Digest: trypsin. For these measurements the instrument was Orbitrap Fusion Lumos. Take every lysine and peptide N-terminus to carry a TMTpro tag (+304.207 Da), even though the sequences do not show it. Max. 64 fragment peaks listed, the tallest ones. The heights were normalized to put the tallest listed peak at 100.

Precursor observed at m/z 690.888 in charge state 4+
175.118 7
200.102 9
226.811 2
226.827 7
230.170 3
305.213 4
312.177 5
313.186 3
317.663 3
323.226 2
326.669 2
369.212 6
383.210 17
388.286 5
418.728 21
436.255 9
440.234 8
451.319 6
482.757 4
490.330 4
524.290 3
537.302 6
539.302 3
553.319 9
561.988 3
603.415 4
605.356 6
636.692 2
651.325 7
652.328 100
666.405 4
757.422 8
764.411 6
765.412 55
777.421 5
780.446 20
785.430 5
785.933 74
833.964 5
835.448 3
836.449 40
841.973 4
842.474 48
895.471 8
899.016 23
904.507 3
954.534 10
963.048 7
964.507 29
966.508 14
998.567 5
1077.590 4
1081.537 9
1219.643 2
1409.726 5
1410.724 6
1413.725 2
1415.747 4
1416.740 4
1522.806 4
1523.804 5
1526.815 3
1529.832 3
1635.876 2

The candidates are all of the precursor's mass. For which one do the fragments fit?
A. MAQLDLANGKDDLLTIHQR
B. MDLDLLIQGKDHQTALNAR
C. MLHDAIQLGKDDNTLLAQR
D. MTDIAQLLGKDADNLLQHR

D. Matched b and y ion counts: 4 for A, 2 for B, 2 for C and 24 for D.

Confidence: 0.99
Ions assigned:
mz,ion
175.118,y1
200.102,int(AQ)
305.213,tag ion
312.177,y2
313.186,int(IAQ)
436.255,b1
440.234,y3
490.330,int(GK)
524.290,y11^3
537.302,b2
553.319,y4
561.988,y12^3
603.415,int(LGK)
605.356,int(GKD)
652.328,b3
666.405,y5
757.422,y10^2
765.412,b4
777.421,y11-NH3^2
780.446,y6
785.933,y11^2
833.964,y12-NH3^2
836.449,b5
842.474,y12^2
895.471,y7
899.016,y13^2
954.534,y14-NH3^2
963.048,y14^2
964.507,b6
966.508,y8
998.567,y15^2
1077.590,b7
1081.537,y9